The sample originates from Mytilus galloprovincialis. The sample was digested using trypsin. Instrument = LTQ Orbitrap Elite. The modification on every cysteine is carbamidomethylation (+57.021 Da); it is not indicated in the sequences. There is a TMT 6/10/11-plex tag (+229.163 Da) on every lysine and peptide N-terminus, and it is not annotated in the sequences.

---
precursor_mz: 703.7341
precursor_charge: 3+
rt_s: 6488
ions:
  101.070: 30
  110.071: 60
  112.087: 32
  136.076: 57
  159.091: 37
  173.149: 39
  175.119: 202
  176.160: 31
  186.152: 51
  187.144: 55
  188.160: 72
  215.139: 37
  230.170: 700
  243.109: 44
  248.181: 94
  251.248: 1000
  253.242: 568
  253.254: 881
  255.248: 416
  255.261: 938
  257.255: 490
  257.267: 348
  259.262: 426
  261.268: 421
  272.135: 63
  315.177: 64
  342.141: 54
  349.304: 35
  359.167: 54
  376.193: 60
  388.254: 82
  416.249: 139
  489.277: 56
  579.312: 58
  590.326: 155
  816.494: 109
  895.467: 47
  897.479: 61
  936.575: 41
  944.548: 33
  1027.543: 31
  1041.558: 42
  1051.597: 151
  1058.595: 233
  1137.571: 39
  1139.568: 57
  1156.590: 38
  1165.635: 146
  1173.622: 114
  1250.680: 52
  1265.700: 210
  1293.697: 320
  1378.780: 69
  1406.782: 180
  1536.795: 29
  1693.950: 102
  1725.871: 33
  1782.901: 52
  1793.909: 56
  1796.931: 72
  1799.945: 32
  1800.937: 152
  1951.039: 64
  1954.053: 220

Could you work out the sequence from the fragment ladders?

Neutral mass 2108.180 Da (precursor m/z 703.7341, 3+).

y ladder (C-terminus first), start = water + proton (19.018):
y1 175.119: +156.101 = R
y3 376.193: +201.074 = a gap consistent with N + S
y4 489.277: +113.084 = L/I
y5 590.326: +101.049 = T
y7 816.494: +226.168 = tentatively L/I + L/I
y8 944.548: +128.054 = Q
y9 1058.595: +114.047 = N
y10 1173.622: +115.027 = D
y12 1693.950: +520.328 = a gap consistent with K(+229.16) + Y
Beyond the last y ion, up to the whole peptide (MH+): 415.24 = W with the terminal +229.16

b ladder, starting at 1.007 for a proton, read from the N-terminus:
b1 416.249: +415.242 = W with the terminal +229.16
b2 579.312: +163.063 = Y
b3 936.575: +357.263 = K(+229.16)
b4 1051.597: +115.022 = D
b5 1165.635: +114.038 = N
b6 1293.697: +128.062 = Q
b7 1406.782: +113.085 = L/I

The complement of y 590.326 lies 113.09 from b 1406.782: L/I

What the steps support is WYKDNQLLTL<gap 201.074>R; they leave the rest open. Each L may be isoleucine.

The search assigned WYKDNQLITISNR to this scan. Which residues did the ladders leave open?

201.074 Da is SN, whose residues add up to 201.075.
The peptide's calculated mass is 2108.178 Da.

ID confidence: near certain, 99%
Peak annotations: cleaved tag = 230.17, b6 = 1293.70, y9 = 1058.60, a6 = 1265.70, y1 = 175.12, b7 = 1406.78, y5 = 590.33, b4 = 1051.60, b5 = 1165.64, b1 = 416.25, y10 = 1173.62, y7 = 816.49, y12 = 1693.95, a1 = 388.25, a7 = 1378.78, y2-NH3 = 272.14, y3 = 376.19, b2 = 579.31, Y immonium = 136.08, y4 = 489.28, y3-NH3 = 359.17, y9-NH3 = 1041.56, b3 = 936.58, y10-NH3 = 1156.59, W immonium = 159.09, y8 = 944.55, R-NH3 immonium = 112.09, Q immonium = 101.07